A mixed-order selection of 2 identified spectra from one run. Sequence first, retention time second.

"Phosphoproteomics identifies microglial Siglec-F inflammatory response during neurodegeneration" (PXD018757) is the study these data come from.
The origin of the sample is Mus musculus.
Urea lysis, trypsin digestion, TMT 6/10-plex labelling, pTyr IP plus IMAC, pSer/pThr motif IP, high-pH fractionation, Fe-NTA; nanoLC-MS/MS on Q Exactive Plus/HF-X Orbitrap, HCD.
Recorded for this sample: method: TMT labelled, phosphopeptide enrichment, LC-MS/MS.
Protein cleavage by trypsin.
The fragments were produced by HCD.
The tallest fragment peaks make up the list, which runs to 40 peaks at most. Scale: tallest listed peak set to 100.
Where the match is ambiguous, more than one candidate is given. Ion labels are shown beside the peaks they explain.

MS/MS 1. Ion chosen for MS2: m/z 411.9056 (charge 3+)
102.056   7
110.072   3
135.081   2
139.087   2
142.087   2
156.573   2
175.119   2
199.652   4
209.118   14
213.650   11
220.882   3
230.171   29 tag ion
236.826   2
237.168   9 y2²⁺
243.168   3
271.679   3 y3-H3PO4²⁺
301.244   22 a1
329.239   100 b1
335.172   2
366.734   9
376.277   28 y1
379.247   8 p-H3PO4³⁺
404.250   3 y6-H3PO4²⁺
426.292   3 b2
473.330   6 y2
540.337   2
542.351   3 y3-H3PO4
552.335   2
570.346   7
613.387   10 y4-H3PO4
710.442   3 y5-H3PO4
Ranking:
  [+229.1629]-VPPAS[+79.9663]PK[+229.1629] (99%)
Retention time: 50.6 min

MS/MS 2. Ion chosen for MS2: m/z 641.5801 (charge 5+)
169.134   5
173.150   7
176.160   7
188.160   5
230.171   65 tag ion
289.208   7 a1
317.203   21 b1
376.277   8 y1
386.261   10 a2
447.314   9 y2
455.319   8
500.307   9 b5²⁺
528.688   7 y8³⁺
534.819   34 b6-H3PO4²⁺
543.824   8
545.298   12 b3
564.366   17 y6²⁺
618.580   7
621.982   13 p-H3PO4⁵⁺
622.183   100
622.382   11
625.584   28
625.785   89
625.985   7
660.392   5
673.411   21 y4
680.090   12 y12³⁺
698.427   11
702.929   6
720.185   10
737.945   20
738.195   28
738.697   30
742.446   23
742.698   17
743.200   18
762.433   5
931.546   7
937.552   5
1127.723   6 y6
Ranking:
  [+229.1629]-SPMPK[+229.1629]S[+79.9663]PVEEVK[+229.1629]PK[+229.1629]PEAK[+229.1629] (99%)
Retention time: 82.6 min